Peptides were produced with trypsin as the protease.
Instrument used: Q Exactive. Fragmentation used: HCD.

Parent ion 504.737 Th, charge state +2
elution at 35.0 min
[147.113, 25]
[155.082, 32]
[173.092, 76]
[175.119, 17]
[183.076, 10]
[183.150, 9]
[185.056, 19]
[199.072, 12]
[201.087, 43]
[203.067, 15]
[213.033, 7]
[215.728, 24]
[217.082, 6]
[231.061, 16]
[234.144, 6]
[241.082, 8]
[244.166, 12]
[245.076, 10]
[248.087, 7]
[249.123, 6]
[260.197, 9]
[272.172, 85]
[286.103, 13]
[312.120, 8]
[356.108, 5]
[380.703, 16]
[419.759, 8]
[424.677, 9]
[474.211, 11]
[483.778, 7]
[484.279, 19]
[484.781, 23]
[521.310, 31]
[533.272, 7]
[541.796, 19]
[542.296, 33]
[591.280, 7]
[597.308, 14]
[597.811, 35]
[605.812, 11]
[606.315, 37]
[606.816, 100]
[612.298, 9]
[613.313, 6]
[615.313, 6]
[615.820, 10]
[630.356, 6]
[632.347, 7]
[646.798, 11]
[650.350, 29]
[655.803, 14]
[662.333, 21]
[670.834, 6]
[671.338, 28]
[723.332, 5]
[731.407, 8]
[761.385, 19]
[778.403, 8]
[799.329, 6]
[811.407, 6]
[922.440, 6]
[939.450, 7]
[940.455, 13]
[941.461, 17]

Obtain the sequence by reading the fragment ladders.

Charge 2+ and m/z 504.737 put the neutral mass of the precursor at 1007.459 Da.

y series, C-terminal end first, starting from the mass of water plus a proton (19.018):
y1 147.113: +128.095 = K
y2 260.197: +113.084 = L/I
y ion 521.310: +261.113 = a gap that could be F + N
y ion 650.350: +129.040 = E
y ion 778.403: +128.053 = Q
Subtract the last y ion from the whole peptide (MH+): 230.06 = perhaps D + D

These steps get as far as [230.06]QE[261.113]LK, leaving the gaps open. L = Leu or Ile.

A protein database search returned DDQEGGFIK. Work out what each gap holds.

230.06 Da is DD, whose residues add up to 230.054.
261.113 Da is GGF, whose residues add up to 261.111.
Total: 1007.456 Da calculated, 1007.459 Da from the precursor.

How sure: near certain
Matched peaks: y5 at 521.310; y6 at 650.350; y1 at 147.113; y7-17 at 761.385; y7-18^2 at 380.703; b2 at 231.061; a2 at 203.067; y2 at 260.197; y7 at 778.403